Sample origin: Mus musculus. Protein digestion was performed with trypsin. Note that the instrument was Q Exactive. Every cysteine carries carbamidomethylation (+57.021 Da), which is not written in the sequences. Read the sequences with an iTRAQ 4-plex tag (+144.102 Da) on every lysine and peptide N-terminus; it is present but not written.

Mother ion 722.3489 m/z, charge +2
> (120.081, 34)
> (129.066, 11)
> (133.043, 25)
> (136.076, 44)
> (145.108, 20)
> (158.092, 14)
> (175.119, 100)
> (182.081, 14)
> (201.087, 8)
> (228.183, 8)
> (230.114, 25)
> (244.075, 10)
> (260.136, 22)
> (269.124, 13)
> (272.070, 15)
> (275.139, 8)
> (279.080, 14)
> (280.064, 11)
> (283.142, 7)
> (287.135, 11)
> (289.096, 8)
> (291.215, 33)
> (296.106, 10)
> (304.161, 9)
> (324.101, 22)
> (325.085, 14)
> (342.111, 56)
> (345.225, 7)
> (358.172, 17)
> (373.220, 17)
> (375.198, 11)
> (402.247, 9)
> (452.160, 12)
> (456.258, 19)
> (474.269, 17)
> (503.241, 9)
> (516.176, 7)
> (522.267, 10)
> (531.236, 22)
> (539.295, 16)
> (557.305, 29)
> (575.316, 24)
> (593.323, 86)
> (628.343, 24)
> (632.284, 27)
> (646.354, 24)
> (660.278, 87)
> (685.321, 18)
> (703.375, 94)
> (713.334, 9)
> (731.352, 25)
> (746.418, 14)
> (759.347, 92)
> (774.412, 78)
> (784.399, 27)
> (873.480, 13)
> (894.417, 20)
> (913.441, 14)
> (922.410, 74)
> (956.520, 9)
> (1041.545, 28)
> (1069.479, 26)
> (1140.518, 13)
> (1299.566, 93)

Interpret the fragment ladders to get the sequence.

A precursor at m/z 722.3489 with charge 2+ means a neutral mass of 1442.683 Da.

With a proton (1.007) as the starting point, the b ladder from the N-terminus reads:
b1 260.136: +259.129 = D with the terminal +144.10
b2 373.220: +113.084 = L/I
b3 474.269: +101.049 = T
b4 575.316: +101.047 = T
b5 646.354: +71.038 = A
b6 703.375: +57.021 = G
b7 774.412: +71.037 = A
b8 873.480: +99.068 = V
Gap between the last b ion and the whole peptide (MH+, less water): 552.20 = a gap of unknown composition

Result: DLTTAGAV[gap 552.20], incomplete where a mass is shown. Each L may be isoleucine.

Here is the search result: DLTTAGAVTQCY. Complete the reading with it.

The gap of 552.20 is TQC[Carbamidomethyl]Y, calculated 552.200.
Total: 1442.683 Da calculated, 1442.683 Da from the precursor.

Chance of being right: 0.99
Assignments: 703.375 is b6, 774.412 is b7, 342.111 is y2, 136.076 is immonium Y, 557.305 is b4-18, 230.114 is int. TAG, 133.043 is immonium C(cam), 628.343 is b5-18, 575.316 is b4, 646.354 is b5, 324.101 is y2-18, 260.136 is b1, 145.108 is whole tag, 456.258 is b3-18, 373.220 is b2, 474.269 is b3, 746.418 is a7, 182.081 is y1, 873.480 is b8, 452.160 is y3-18, 956.520 is b9-18, 345.225 is a2